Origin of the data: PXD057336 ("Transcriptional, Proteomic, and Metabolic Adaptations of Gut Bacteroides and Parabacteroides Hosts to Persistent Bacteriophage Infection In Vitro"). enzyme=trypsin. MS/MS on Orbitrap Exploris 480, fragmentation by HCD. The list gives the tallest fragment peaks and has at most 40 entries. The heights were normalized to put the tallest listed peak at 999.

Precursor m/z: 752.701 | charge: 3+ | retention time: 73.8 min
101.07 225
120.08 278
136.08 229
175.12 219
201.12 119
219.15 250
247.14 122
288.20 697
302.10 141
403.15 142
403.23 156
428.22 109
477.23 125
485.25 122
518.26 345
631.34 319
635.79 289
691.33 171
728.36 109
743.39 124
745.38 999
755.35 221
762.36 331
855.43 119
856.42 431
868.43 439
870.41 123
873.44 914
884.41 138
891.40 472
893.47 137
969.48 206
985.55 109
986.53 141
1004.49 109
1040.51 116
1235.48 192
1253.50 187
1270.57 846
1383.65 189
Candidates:
* VFQEHNITADDIQNLDDIR - 99%
PTMs: none
Molecular formula: C96H150N28O35
Theoretical neutral mass: 2255.0818 Da
Share of listed intensity explained: 76%
Backbone bonds with an ion: 13 of 18
Order not shown by the fragments: V1-F2, Q3-N6
Fragment assignments:
745.38 y6
873.44 y7
1270.57 b11
288.20 y2
868.43 b7
856.42 y7-NH3
518.26 y4
631.34 y5
635.79 b11++
120.08 F immonium
219.15 a2
101.07 Q immonium
755.35 b6
175.12 y1
969.48 b8
1383.65 b12
403.23 y3
403.15 int. TADD
302.10 int. ADD
986.53 y8
485.25 b8++
247.14 b2
855.43 y7-H2O
1040.51 b9
728.36 y6-NH3
428.22 y7-H2O++
Apparently also in the isolation window: YDTMHGQFDGTIEADVENSK, 3+, precursor 752.99. Ions: y4 477.23, y6 691.33, y7 762.36, y8 891.40, y9 1004.49